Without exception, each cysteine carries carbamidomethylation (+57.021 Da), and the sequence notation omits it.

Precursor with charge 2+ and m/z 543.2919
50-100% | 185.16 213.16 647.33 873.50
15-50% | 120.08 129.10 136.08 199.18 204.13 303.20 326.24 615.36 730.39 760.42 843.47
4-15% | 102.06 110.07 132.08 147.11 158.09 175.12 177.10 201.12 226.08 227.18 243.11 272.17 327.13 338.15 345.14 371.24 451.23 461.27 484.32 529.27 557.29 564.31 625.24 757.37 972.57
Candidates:
1. NQIDMLVPR	99%
Formula: C46H80N14O14S; Theoretical neutral mass: 1084.5699 Da; Share of listed intensity explained: 17%; Backbone bonds with an ion: 7 of 8; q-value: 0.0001; Taxon: Mus musculus; Stretches of unproven order: N1-Q2
Fragment assignments:
m/z 730.39: y6
m/z 843.47: y7
m/z 615.36: y5
m/z 243.11: b2
m/z 175.12: y1
m/z 272.17: y2
m/z 226.08: b2-NH3
m/z 484.32: y4
m/z 371.24: y3
m/z 158.09: y1-NH3
Probably co-isolated: LVLLGESAVGK, charge 2, m/z 543.33; its peaks: y1 147.11, y2 204.13, b2 213.16, y3 303.20, b3 326.24, y5 461.27, y7 647.33, y8 760.42, y9 873.50, y10 972.57

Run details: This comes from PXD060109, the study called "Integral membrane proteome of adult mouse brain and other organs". Origin (species): Mus musculus. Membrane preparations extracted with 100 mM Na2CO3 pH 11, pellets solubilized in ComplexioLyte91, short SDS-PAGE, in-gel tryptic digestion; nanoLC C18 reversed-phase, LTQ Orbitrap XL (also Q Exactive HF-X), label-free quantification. Conditions of this sample: genotype: wild type; material: bladder; extract: integral membrane fraction (carbonate-extracted); time: adult. Protein cleavage by trypsin.